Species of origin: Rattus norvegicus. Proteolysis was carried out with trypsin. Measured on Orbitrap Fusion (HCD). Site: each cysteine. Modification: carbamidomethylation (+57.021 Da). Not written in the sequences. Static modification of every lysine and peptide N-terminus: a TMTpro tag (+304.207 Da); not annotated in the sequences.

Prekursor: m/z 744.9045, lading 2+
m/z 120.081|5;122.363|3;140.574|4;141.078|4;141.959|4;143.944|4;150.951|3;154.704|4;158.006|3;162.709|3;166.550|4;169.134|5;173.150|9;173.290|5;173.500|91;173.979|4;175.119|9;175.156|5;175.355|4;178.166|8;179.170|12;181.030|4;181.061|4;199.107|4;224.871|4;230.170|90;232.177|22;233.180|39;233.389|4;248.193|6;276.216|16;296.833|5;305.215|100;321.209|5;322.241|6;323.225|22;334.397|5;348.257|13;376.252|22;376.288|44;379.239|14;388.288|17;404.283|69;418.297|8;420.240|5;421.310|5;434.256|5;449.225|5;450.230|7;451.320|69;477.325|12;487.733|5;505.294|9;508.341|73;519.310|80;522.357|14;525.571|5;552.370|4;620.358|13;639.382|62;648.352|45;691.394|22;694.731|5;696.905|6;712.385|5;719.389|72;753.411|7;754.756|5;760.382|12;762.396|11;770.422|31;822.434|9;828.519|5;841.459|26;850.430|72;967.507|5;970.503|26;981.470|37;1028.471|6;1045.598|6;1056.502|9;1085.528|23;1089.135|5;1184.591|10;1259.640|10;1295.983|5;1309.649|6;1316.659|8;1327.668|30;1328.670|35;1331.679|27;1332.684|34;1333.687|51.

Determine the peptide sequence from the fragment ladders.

Precursor at m/z 744.9045 and 2+, hence neutral mass 1487.794 Da.

y ions: C-terminus first, starting mass water plus a proton (19.018):
y1 451.320: +432.302 = K(+304.21)
y2 508.341: +57.021 = G
y3 639.382: +131.041 = M
y4 770.422: +131.040 = M
y5 841.459: +71.037 = A
y6 970.503: +129.044 = E
y7 1085.528: +115.025 = D
From the last y ion to the whole peptide (MH+): 403.27 = V with the terminal +304.21

Stepping through the b ions from the N-terminus, beginning from a proton (1.007):
b1 404.283: +403.276 = V with the terminal +304.21
b2 519.310: +115.027 = D
b3 648.352: +129.042 = E
b4 719.389: +71.037 = A
b5 850.430: +131.041 = M
b6 981.470: +131.040 = M
Final b -> MH+ less water: 489.32 = a gap (could be G + K(+304.21), in either order)

Peptide match VDEAMMGK; calc. mass 1487.797 Da.

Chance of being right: 99%
Labelled peaks: y1 at 451.320, y2 at 508.341, y3 at 639.382, y4 at 770.422, y5 at 841.459, y6 at 970.503, y7 at 1085.528, b1 at 404.283, b2 at 519.310, b3 at 648.352, b4 at 719.389, b5 at 850.430, b6 at 981.470, a1 at 376.288, a3 at 620.358, a4 at 691.394, a5 at 822.434, intact tag at 305.215